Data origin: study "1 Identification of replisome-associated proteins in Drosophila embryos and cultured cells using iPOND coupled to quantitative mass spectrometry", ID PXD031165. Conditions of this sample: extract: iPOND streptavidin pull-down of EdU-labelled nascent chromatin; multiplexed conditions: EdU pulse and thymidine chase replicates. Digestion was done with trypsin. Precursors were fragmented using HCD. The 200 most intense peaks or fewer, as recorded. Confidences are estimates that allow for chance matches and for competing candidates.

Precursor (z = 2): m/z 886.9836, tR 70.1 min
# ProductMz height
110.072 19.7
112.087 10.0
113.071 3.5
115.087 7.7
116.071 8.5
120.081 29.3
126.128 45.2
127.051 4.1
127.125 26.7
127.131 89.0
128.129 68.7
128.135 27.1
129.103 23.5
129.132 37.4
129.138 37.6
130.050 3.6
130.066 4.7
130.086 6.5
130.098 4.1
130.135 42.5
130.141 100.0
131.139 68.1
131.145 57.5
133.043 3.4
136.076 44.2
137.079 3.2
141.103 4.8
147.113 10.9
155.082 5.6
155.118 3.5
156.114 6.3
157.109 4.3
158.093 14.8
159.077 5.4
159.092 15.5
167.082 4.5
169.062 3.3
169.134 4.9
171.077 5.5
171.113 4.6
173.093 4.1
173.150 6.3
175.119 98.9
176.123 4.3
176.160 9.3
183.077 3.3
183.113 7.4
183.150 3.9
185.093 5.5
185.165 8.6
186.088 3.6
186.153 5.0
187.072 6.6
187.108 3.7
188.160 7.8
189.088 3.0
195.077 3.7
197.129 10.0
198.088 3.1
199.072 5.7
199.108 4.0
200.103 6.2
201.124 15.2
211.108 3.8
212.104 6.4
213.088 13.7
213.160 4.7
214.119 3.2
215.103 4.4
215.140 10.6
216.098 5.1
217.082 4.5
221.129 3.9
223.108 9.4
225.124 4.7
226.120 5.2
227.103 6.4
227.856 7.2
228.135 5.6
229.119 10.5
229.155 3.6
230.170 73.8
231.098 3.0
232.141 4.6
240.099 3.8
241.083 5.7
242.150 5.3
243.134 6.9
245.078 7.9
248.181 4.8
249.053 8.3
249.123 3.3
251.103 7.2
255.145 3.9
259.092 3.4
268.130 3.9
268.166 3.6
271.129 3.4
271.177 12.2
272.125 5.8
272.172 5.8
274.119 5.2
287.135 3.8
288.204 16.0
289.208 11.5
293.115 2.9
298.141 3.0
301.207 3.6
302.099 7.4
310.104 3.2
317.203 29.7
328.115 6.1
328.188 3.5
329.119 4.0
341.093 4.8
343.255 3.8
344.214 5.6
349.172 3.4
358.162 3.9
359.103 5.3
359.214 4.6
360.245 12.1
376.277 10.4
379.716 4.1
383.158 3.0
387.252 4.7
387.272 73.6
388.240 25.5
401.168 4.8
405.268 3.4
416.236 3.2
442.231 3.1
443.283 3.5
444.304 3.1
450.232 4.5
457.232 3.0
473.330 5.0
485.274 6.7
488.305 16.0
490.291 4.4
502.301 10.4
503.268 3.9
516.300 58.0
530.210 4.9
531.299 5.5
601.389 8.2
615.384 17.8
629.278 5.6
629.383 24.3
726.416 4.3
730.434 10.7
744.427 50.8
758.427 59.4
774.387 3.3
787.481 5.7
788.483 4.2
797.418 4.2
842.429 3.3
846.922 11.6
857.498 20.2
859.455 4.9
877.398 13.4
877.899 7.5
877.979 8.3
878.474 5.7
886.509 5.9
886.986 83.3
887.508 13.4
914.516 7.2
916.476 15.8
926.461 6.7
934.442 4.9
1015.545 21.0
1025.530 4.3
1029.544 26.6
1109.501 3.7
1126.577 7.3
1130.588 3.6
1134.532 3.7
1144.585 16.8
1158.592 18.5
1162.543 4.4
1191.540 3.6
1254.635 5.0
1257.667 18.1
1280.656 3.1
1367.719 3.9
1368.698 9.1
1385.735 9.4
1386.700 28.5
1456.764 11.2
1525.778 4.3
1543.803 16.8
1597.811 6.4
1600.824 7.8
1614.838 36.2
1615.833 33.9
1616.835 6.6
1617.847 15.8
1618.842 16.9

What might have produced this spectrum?
[TMT6plex]-SAQLEVGDEIDVIR
ID confidence: 0.99

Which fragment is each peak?
112.087 [R-NH3 immonium] | 126.128 [reporter] | 127.125 [reporter] | 127.131 [reporter] | 128.129 [reporter] | 128.135 [reporter] | 129.132 [reporter] | 129.138 [reporter] | 130.135 [reporter] | 130.141 [reporter] | 131.139 [reporter] | 131.145 [reporter] | 157.109 [y1-H2O] | 158.093 [y1-NH3] | 175.119 [y1] | 176.123 [y1 iso1] | 185.165 [int(VI-CO)] | 187.108 [int(DV-CO)] | 200.103 [int(AQ)] | 201.124 [int(EV-CO)] | 211.108 [int(EV-H2O)] | 213.160 [int(VI)] | 215.103 [int(DV)] | 215.140 [int(LE-CO)] | 217.082 [int(DE-CO)] | 225.124 [int(LE-H2O)] | 229.119 [int(EV)] | 230.170 [intact tag] | 242.150 [int(QL)] | 243.134 [int(LE)] | 245.078 [int(DE)] | 271.177 [y2-NH3] | 272.125 [int(VGD)] | 288.204 [y2] | 302.099 [int(GDE)] | 317.203 [b1] | 328.188 [int(IDV)] | 358.162 [int(DEI)] | 360.245 [a2] | 387.272 [y3] | 388.240 [b2] | 401.168 [int(EVGD)] | 442.231 [int(AQLE)] | 450.232 [y8-NH3++] | 457.232 [int(EIDV)] | 485.274 [y4-NH3] | 488.305 [a3] | 502.301 [y4] | 516.300 [b3] | 601.389 [a4] | 615.384 [y5] | 629.383 [b4] | 726.416 [y6-H2O] | 730.434 [a5] | 744.427 [y6] | 758.427 [b5] | 842.429 [y7-NH3] | 857.498 [b6] | 859.455 [y7] | 877.979 [p-H2O++] | 878.474 [p-H2O++ iso1] | 886.986 [p++] | 914.516 [b7] | 916.476 [y8] | 1015.545 [y9] | 1029.544 [b8] | 1126.577 [y10-H2O] | 1130.588 [a9] | 1144.585 [y10] | 1158.592 [b9] | 1254.635 [b10-NH3] | 1257.667 [y11] | 1367.719 [y12-H2O] | 1368.698 [b11-H2O] | 1385.735 [y12] | 1386.700 [b11] | 1456.764 [y13]

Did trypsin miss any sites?
Zero.

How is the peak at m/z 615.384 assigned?
Peak m/z 615.384 -> y5: the last 5 residues (IDVIR), charge 1+.

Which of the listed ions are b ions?
b1, b2, b3, b4, b5, b6, b7, b8, b9 and b11.